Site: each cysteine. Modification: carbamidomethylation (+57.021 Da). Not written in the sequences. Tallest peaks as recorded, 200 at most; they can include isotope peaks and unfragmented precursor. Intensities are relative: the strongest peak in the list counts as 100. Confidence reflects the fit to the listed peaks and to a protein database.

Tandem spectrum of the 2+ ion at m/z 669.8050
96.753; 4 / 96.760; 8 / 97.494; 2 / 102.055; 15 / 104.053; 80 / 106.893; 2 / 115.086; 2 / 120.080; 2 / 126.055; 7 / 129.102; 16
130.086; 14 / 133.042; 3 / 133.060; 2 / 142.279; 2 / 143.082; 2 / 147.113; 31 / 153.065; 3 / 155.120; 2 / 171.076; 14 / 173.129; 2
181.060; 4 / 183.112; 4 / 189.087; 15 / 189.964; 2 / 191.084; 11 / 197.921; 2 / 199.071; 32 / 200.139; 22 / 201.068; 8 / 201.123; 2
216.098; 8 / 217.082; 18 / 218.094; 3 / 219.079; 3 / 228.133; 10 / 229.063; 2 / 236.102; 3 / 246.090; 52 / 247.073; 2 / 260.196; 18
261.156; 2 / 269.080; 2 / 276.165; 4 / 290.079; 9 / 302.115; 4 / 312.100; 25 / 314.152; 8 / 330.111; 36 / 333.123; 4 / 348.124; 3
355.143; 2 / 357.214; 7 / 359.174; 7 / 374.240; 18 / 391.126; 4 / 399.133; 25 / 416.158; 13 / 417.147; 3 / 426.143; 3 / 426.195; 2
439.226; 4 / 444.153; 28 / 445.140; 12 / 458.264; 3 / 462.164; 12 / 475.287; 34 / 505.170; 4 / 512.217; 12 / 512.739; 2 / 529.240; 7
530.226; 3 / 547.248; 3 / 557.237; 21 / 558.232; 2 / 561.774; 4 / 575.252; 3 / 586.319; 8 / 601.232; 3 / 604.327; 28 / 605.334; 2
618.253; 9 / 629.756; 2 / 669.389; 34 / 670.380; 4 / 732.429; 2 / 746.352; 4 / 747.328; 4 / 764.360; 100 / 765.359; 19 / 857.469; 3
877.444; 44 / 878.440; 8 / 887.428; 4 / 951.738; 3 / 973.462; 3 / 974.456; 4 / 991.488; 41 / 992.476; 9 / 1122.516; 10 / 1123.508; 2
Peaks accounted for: 102.055 (a1); 104.053 (Imm-M); 129.102 (y1-H2O); 130.086 (y1-NH3); 133.042 (Imm-C(cam)); 147.113 (y1); 189.087 (a2); 191.084 (int. SM-CO); 199.071 (b2-H2O); 200.139 (int. NI-CO); 201.068 (int. SM-H2O); 216.098 (int. TN); 217.082 (b2); 218.094 (int. MN-CO); 219.079 (int. SM); 228.133 (int. NI); 246.090 (int. MN); 260.196 (y2); 290.079 (int. CE); 330.111 (b3-H2O); 333.123 (int. SMN); 348.124 (b3); 357.214 (y3-NH3); 359.174 (int. MNI); 374.240 (y3); 391.126 (int. CET); 439.226 (y7^2+); 444.153 (b4-H2O); 445.140 (b4-NH3); 458.264 (y4-NH3); 462.164 (b4); 475.287 (y4); 505.170 (int. CETN); 557.237 (b5-H2O); 575.252 (b5); 586.319 (y5-H2O); 604.327 (y5); 605.334 (y5 13C); 746.352 (y6-H2O); 747.328 (y6-NH3); 764.360 (y6); 765.359 (y6 13C); 877.444 (y7); 878.440 (y7 13C); 974.456 (y8-NH3); 991.488 (y8)
Proposed peptide: ESMNICETNLK 99%
PTMs: only the fixed ones | Chemical formula: C53H91N15O21S2 | Mass error: -0.1 ppm | Share of listed intensity explained: 74% | Bond coverage: 9 of 10 | Source protein: MAGUK p55 subfamily member 2 (TRIADDRAFT_63748, B3RRY4) | Order taken from the database: E1-S2

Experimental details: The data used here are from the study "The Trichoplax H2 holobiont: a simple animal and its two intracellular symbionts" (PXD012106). Derived from Trichoplax sp. H2. Experimental condition: material: whole animals. Digest: trypsin. Spectra from Q Exactive, fragmentation method HCD.